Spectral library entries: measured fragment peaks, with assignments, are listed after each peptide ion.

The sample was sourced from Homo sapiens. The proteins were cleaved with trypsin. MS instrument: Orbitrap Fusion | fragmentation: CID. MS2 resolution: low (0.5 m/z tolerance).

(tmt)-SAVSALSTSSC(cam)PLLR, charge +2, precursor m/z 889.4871
317.25	12	b1
388.29	40	b2
429.13	11	?
487.36	43	b3
498.33	14	y4
574.38	24	b4
627.47	25	b5-H2O
645.39	53	b5
658.48	10	y5
730.50	9	a6
745.37	17	y6
755.66	10	?
758.45	49	b6
759.36	9	b6+i
811.75	10	?
815.57	12	?
827.57	9	b7-H2O
832.51	29	y7
844.22	10	?
845.46	26	b7
847.48	10	?
856.54	15	?
858.37	24	?
861.58	10	?
862.82	17	?
865.10	9	?
867.45	15	?
868.69	26	?
870.23	13	?
871.67	25	?
873.38	9	?
874.69	19	?
875.76	10	?
878.17	15	?
880.53	18	prec-H2O^2
928.56	18	b8-H2O
929.59	12	b8-H2O+i
933.52	26	y8
992.52	24	?
1002.50	10	y9-H2O
1003.42	12	?
1015.75	9	?
1020.57	74	y9
1021.61	26	y9+i
1033.61	10	b9
1077.99	9	?
1133.65	50	y10
1134.65	20	y10+i
1204.73	36	y11
1205.73	11	y11+i
1262.69	12	b11-H2O
1280.73	16	b11
1291.74	100	y12
1292.77	30	y12+i
1390.85	33	y13
1461.81	15	y14
1462.82	11	y14+i
1548.82	14	?
1549.90	11	?
1604.02	10	b14
1619.96	10	?
1620.88	30	?
1621.88	26	?
1622.92	16	?
How sure: 0.99

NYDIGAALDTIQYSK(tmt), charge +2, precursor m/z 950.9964
376.24	32	y1
463.32	49	y2
473.27	17	?
626.46	60	y3
634.41	24	b6
688.39	16	b7-NH3
705.21	32	b7
730.91	22	?
754.48	100	y4
755.62	26	y4+i
798.00	18	?
812.58	18	y13^2
818.38	49	b8
867.61	21	y5
882.84	24	?
899.34	34	?
915.61	34	?
917.63	20	?
920.31	36	?
921.33	29	?
923.62	27	?
924.36	17	?
928.58	23	?
929.41	30	?
931.15	18	?
932.89	21	?
933.56	48	b9
934.60	35	b9+i
936.24	19	?
937.44	27	?
942.59	22	?
968.69	35	y6
995.19	18	?
1002.33	76	?
1003.10	35	?
1010.42	33	?
1034.48	19	b10
1035.44	19	?
1039.69	31	?
1059.49	21	?
1060.48	64	?
1077.97	47	?
1079.01	21	?
1083.71	95	y7
1084.62	27	y7+i
1086.02	19	?
1089.79	24	?
1097.19	40	?
1098.14	61	?
1099.83	18	?
1110.16	27	?
1117.27	18	?
1129.55	26	b11-H2O
1147.55	27	b11
1196.69	52	y8
1197.73	23	y8+i
1257.63	17	b12-H2O
1267.79	54	y9
1268.78	22	y9+i
1275.61	20	b12
1301.58	37	?
1395.79	28	y11
1396.74	23	y11+i
1438.64	32	b13
How sure: 0.99